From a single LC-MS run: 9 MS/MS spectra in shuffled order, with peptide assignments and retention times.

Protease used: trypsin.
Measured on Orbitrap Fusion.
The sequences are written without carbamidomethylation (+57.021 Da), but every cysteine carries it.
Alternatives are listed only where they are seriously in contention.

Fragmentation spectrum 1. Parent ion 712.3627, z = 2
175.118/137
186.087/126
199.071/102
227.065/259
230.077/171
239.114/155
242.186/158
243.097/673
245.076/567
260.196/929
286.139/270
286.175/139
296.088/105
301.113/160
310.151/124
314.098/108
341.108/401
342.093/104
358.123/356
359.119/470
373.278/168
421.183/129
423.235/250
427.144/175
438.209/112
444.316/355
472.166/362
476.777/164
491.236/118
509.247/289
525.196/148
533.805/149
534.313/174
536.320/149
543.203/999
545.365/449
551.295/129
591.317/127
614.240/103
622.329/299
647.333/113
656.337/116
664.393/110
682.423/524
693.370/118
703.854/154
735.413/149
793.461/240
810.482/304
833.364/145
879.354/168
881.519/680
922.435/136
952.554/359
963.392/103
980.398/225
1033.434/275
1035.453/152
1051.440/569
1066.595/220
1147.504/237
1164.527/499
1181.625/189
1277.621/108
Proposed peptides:
1) (ac)-AEDNAAQHTAIIK (confident, 99%)
Labelled peaks:
543.203  b5
260.196  y2
881.519  y8
243.097  b2
1051.440  b10
245.076  int ED
682.423  y6
1164.527  b11
359.119  int EDN
545.365  y5
341.108  int EDN-H2O
472.166  b4
952.554  y9
358.123  b3
444.316  y4
810.482  y7
1033.434  b10-H2O
227.065  int ED-H2O
423.235  int HTAI
793.461  y7-NH3
1147.504  b11-NH3
980.398  b9
1066.595  y10
1181.625  y11
230.077  int DN
373.278  y3
879.354  b8
476.777  y9^2
301.113  int DNA
242.186  y2-H2O
239.114  int HT
533.805  y10^2
525.196  b5-H2O
286.175  int TAI
591.317  y11^2
186.087  int NA
310.151  int HTA
438.209  int AQHT
614.240  b6
Elution time: 56.8 minutes

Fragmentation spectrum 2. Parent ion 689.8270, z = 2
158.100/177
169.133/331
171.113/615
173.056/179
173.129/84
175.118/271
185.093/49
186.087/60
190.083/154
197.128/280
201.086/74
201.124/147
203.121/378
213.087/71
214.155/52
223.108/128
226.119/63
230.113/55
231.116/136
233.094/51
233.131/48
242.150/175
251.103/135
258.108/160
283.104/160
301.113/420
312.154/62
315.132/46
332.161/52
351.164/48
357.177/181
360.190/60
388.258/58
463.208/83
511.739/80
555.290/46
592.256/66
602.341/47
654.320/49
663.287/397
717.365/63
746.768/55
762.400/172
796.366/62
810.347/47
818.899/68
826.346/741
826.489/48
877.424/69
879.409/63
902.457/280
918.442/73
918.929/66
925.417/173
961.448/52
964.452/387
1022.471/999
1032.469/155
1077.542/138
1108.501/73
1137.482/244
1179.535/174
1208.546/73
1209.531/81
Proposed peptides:
1) VAADPVYAEQCR (confident, 99%)
Labelled peaks:
1022.471  y8
826.346  y6
171.113  b2
663.287  y5
169.133  int PV-CO
197.128  int PV
175.118  y1
357.177  b4
242.150  b3
925.417  y7
258.108  int EQ
463.208  y3
511.739  y8^2
201.086  int AE
1208.546  y10
213.087  int DP
592.256  y4
312.154  int DPV
360.190  int PVY
230.113  int EQ-CO
214.155  a3
185.093  int DP-CO
Elution time: 50.7 minutes

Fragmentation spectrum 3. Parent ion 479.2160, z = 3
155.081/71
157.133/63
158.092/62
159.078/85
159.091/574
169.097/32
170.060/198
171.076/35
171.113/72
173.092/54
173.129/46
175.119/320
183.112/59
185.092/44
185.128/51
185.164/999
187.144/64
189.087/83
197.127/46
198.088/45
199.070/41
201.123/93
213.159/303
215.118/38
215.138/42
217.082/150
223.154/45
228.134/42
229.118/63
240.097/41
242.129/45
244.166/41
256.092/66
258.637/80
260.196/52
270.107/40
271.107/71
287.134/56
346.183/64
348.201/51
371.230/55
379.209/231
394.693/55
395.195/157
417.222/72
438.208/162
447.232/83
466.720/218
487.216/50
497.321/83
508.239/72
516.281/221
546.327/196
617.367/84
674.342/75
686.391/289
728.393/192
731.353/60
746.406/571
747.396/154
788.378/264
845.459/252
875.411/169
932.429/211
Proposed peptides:
1) WTDTGSGGGTHGFR (confident, 99%)
Labelled peaks:
159.091  immonium W
175.119  y1
788.378  y8
379.209  y3
466.720  y10^2
932.429  y10
875.411  y9
438.208  y9^2
258.637  y4^2
674.342  y6
508.239  y11-H2O^2
158.092  y1-NH3
731.353  y7
394.693  y8^2
Elution time: 43.9 minutes

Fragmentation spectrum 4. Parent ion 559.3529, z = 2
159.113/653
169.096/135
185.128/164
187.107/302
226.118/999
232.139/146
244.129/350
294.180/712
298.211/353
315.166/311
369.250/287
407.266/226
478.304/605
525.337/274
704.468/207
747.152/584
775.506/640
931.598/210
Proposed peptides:
1) VSGVALLALFK (confident, 99%)
Labelled peaks:
226.118  b3-H2O
294.180  y2
159.113  a2
775.506  y7
478.304  y4
298.211  int ALL
244.129  b3
315.166  int SGVA
187.107  b2
369.250  int ALLA
407.266  y3
931.598  y9
704.468  y6
185.128  int AL
169.096  b2-H2O
Elution time: 183.6 minutes

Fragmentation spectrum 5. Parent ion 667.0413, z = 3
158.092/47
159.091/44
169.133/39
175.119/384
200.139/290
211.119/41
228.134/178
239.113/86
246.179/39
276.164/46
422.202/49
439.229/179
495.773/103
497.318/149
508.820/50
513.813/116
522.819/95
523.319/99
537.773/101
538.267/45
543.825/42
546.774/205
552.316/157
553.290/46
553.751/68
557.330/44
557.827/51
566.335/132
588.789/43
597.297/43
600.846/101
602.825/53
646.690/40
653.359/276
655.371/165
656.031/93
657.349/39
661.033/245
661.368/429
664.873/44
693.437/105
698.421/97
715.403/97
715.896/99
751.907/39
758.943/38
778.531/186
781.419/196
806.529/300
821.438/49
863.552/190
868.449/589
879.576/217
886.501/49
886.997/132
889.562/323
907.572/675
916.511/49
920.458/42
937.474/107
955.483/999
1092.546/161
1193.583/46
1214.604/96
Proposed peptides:
1) NLIRPVLTHSSQTIYTR (confident, 99%)
Labelled peaks:
955.483  y8
907.572  b8
868.449  y7
661.368  precursor-NH3^3
175.119  y1
889.562  b8-H2O
806.529  b7
200.139  a2
653.359  y5
661.033  precursor-H2O^3
879.576  a8
546.774  y9^2
781.419  y6
778.531  a7
439.229  y3
228.134  b2
1092.546  y9
552.316  y4
497.318  b4
566.335  b10^2
513.813  b9-H2O^2
937.474  y8-H2O
693.437  b6
537.773  y9-H2O^2
600.846  b11-H2O^2
523.319  b9^2 iso1
715.896  b13-NH3^2
715.403  b13-H2O^2
522.819  b9^2
239.113  int TH
557.827  b10-NH3^2
886.501  y15^2
821.438  y14-NH3^2
422.202  y3-NH3
158.092  y1-NH3
276.164  y2
1193.583  y10
538.267  y9-NH3^2
557.330  b10-H2O^2
664.873  b12-H2O^2
597.297  y10^2
588.789  y10-NH3^2
211.119  int TH-CO
751.907  y13^2
Elution time: 85.9 minutes

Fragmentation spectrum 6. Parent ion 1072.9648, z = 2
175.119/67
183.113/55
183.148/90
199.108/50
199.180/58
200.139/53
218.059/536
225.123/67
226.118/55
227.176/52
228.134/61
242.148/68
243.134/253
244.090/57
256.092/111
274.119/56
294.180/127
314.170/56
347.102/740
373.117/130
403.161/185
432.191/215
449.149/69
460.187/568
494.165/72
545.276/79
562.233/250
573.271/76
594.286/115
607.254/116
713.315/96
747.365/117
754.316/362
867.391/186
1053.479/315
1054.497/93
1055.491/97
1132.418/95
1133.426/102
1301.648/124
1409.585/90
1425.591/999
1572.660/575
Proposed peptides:
1) GCELIFPCDWLCGQDFK (confident, 99%)
Labelled peaks:
1425.591  y11
347.102  b3
1572.660  y12
460.187  b4
218.059  b2
754.316  y6
1053.479  y8
243.134  int EL
432.191  a4
867.391  y7
403.161  int CEL
373.117  int PCD
294.180  y2
594.286  y5
545.276  a5
573.271  b5
225.123  int EL-H2O
199.180  int LI-CO
244.090  int QD
274.119  int LC
227.176  int LI
Elution time: 194.0 minutes

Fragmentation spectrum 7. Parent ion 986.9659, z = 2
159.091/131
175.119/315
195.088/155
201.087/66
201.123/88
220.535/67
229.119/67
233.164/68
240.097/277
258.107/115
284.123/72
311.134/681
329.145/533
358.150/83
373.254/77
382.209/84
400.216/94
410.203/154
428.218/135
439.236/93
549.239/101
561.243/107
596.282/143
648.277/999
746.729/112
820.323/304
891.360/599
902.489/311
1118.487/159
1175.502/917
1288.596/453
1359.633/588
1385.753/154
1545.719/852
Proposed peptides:
1) EQAVWALGNIAGDSPECR (confident, 99%)
Labelled peaks:
648.277  y5
1175.502  y11
1545.719  y14
311.134  b3-H2O
891.360  y8
1359.633  y13
329.145  b3
1288.596  y12
175.119  y1
820.323  y7
240.097  b2-H2O
1118.487  y10
410.203  b4-H2O
596.282  b5-H2O
428.218  b4
159.091  immonium W
258.107  b2
561.243  y4
400.216  a4
Elution time: 141.0 minutes

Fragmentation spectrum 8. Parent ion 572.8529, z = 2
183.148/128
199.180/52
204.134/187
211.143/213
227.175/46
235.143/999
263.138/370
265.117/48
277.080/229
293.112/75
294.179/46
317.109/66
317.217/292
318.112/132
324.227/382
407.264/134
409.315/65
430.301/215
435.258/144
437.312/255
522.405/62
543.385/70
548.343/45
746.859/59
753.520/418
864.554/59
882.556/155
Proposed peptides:
1) VYEPLLLLGK (confident, 99%)
Labelled peaks:
235.143  a2
753.520  y7
324.227  int PLL
263.138  b2
317.217  y3
437.312  int PLLL
430.301  y4
211.143  int PL
204.134  y2
882.556  y8
183.148  int PL-CO
293.112  int YE
543.385  y5
864.554  y8-H2O
199.180  int LL-CO
265.117  int YE-CO
227.175  int LL
Elution time: 162.6 minutes

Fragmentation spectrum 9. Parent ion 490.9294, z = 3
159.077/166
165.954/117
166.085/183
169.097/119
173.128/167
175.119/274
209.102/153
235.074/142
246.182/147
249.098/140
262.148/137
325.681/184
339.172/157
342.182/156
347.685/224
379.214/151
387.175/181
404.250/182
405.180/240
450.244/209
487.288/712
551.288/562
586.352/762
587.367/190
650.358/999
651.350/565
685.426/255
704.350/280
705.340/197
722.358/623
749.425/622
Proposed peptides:
1) LQHANSAVVM(ox)SAVK (confident, 99%)
Labelled peaks:
650.358  y6
487.288  y5-CH4SO
722.358  b7
749.425  y7
551.288  y5
704.350  b7-H2O
685.426  y7-CH4SO
405.180  int VM(ox)SA
450.244  b4
705.340  b7-NH3
325.681  y6^2
404.250  y4
159.077  int SA
379.214  b3
246.182  y2
235.074  int M(ox)S
Elution time: 37.4 minutes